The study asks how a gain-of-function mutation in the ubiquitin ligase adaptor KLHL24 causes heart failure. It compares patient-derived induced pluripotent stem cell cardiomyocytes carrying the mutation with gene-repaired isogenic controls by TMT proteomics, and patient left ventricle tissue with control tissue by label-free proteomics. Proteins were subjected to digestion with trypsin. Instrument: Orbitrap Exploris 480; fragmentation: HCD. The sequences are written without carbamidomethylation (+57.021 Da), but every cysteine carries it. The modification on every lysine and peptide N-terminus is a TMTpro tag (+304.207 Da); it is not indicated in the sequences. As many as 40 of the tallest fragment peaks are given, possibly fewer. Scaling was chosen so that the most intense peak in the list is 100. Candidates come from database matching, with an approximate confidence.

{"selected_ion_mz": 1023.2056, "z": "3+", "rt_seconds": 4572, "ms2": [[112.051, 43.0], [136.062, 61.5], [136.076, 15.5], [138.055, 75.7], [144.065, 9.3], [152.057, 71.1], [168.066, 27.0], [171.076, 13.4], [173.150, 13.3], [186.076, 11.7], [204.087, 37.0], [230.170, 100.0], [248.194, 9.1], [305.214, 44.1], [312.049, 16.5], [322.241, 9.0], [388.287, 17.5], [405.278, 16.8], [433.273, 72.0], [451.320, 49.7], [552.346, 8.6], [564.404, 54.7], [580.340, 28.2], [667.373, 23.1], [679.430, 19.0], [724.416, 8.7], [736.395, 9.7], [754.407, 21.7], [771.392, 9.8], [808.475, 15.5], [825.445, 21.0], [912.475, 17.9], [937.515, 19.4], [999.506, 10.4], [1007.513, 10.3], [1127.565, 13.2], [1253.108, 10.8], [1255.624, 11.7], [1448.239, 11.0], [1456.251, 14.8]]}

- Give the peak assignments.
  - 451.320: y1
- 564.404: y2
- 679.430: y3
- 808.475: y4
- 937.515: y5
- 433.273: b1
- 580.340: b2
- 667.373: b3
- 754.407: b4
- 825.445: b5
- 912.475: b6
- 999.506: b7
- 1127.565: b8
- 1255.624: b9
- 736.395: b4-H2O
- 405.278: a1
- 552.346: a2
- 305.214: intact tag

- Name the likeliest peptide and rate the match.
  QFSSASSQQGQEEKEEDLK (prob. 99%)

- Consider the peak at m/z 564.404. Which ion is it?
  The annotation at m/z 564.404 is y2, which stands for the last 2 residues (LK), charge 1+.

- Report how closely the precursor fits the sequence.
  With a calculated m/z of 1023.2049, the error comes to +0.7 ppm.

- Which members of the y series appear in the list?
  y1, y2, y3, y4 and y5.